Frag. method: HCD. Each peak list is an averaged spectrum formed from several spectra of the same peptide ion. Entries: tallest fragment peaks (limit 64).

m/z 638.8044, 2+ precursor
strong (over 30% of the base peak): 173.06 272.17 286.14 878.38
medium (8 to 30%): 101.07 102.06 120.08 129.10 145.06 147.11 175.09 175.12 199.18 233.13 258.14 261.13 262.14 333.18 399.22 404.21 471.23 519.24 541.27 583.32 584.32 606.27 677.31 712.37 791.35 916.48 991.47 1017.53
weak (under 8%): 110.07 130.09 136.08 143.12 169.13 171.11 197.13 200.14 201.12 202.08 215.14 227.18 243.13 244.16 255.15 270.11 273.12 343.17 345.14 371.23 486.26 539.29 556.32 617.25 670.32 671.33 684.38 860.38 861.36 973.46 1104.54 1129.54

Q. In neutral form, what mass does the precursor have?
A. 1275.594 Da, the result of (m/z minus 1.00728) times 2.

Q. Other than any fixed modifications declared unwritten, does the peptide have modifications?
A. Yes, the peptide has carbamylation on the N-terminus.

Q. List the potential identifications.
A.
  (carb)-ELISNASDAADK [99%]

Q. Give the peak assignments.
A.
ion	m/z
E immonium	102.06
y1-H2O+	129.10
y1-NH3+	130.09
a1+	145.06
y1+	147.11
b1+	173.06
internal-LI-CO	199.18
internal-IS	201.12
internal-SN	202.08
internal-LI	227.18
a2+	258.14
y2+	262.14
internal-SNA	273.12
b2+	286.14
y3+	333.18
internal-ASDA	345.14
a3+	371.23
b3+	399.22
y4+	404.21
b4+	486.26
y5+	519.24
y6+	606.27
y7+	677.31
y8+	791.35
y9-H2O+	860.38
y9-NH3+	861.36
y9+	878.38
y10-H2O+	973.46
y10+	991.47
y11+	1104.54

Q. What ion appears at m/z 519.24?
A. The ion y5+ accounts for m/z 519.24: the last 5 residues (DAADK), charge 1+.

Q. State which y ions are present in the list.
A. y1, y2, y3, y4, y5, y6, y7, y8, y9, y10 and y11.